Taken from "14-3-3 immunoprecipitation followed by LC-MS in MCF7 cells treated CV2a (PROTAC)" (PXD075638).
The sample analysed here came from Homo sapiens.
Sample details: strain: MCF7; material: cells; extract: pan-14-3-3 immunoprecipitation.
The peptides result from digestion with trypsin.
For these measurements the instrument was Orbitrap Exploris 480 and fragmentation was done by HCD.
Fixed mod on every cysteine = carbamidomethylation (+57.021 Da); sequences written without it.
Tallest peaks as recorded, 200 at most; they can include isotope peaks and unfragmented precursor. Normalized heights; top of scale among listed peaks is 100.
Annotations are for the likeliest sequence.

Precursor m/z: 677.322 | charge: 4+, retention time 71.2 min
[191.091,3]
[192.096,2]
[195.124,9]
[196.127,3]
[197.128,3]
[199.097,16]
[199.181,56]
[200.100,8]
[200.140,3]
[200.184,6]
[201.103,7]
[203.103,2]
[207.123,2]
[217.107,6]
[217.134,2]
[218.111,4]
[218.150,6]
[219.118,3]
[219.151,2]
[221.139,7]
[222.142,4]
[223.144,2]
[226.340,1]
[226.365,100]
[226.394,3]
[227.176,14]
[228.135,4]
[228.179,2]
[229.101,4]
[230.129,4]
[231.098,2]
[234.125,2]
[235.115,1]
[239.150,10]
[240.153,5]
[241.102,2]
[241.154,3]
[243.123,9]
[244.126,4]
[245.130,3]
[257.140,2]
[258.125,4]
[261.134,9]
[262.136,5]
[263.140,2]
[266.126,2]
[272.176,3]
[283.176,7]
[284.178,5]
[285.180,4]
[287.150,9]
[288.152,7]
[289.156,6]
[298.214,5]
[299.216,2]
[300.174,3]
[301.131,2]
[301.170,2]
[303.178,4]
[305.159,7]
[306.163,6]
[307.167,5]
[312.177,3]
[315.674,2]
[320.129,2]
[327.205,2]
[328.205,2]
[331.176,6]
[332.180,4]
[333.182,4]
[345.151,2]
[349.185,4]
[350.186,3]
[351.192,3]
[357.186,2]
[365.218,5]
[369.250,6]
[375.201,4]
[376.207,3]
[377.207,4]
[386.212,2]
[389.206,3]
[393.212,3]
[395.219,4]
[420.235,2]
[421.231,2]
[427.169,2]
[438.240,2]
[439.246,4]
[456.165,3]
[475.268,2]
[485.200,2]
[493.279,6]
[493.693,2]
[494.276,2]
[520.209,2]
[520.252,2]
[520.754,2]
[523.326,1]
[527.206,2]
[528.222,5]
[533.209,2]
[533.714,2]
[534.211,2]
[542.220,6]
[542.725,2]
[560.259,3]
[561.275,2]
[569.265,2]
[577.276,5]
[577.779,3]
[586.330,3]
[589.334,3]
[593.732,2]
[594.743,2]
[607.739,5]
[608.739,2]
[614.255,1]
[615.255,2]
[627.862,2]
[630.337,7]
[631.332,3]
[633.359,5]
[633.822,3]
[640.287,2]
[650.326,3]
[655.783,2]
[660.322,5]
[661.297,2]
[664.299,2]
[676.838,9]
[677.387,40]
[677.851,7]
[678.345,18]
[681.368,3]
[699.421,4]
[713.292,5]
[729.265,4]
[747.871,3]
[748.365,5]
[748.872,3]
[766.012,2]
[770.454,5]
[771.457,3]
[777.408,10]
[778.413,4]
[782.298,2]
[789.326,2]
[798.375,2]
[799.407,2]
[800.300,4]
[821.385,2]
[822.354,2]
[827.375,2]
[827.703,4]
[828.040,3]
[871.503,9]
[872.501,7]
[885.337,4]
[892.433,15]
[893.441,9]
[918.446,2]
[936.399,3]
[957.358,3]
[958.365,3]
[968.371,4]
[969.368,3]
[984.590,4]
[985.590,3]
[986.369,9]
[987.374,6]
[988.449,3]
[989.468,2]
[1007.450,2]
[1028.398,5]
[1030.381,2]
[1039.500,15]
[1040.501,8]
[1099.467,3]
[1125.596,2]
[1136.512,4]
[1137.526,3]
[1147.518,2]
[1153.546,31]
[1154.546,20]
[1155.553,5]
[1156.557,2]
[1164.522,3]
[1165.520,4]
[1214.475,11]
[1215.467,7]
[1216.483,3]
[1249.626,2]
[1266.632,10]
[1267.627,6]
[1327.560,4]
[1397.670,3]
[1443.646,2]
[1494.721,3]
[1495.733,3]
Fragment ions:
199.18 a2
1153.55 y9
1154.55 y9+i
892.43 y7
1039.50 y8
227.18 b2
1266.63 y10
777.41 y6
893.44 y7+i
1040.50 y8+i
630.34 y5
200.18 a2+i
1267.63 y10+i
493.28 y4
218.15 y2
365.22 y3
577.28 y9^2
1155.55 y9+2i
528.22 internal DFHQ
827.70 y21^3+i
375.20 internal INF
1136.51 y9-17
778.41 y6+i
1397.67 y11
577.78 y9^2+i
1137.53 y9-17+i
747.87 y12^2
633.82 y10^2
828.04 y21^3+2i
389.21 y6^2
200.14 y2-18
1494.72 y12
560.26 internal FHQF
1495.73 y12+i
456.17 internal ASCH
228.18 b2+i
520.75 y8^2+i
475.27 y4-18
520.25 y8^2
1147.52 y20^2
1156.56 y9+3i
315.67 y5^2
827.38 y21^3
266.13 internal HAG
Matches:
* LLWASCHAGDTPMINFDFHQFAK (high, 99%)
Mods: only the fixed ones
Chemical formula: C124H176N32O33S2
Share of listed intensity explained: 30%
Species: Homo sapiens
Measured neutral mass: 2705.259 Da
Residues whose order the peaks leave open: A4-T11, A22-K23